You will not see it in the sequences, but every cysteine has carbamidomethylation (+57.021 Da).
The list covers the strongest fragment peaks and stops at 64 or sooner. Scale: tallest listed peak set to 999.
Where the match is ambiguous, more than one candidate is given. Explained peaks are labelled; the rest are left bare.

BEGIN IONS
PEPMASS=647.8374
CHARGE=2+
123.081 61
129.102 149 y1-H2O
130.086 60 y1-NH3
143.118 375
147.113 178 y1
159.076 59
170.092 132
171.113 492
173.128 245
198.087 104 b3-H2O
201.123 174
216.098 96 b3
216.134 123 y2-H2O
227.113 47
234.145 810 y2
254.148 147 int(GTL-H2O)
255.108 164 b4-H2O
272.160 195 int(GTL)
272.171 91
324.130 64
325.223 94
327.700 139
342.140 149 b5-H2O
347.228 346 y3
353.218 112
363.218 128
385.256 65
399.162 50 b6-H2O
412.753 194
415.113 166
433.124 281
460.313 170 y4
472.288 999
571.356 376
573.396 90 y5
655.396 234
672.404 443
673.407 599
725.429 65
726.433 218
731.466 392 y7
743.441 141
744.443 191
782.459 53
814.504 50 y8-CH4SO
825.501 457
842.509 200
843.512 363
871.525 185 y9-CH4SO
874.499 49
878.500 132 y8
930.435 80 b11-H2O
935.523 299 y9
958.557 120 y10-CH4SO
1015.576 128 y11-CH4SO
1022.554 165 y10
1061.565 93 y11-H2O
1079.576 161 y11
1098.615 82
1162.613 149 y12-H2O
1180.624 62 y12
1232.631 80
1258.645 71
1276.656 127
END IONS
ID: GGTGSGM(+15.99)GTLLISK
Posterior probability: 0.50
Lower-ranked matches: GGTGSGM(+15.99)GTLLLSK (prob. 0.50)
Measured neutral mass: 1293.660 Da

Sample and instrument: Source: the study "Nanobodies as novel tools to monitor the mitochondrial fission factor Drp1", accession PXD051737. Sample organism: Homo sapiens. Conditions of this sample: strain: U2OS; material: cell lysate pull-down (bound fraction); extract: nanotrap immunoprecipitation. Proteins were proteolysed with trypsin. Acquired on Q Exactive HF. The software merged each recognised isotope cluster into one peak at charge 1.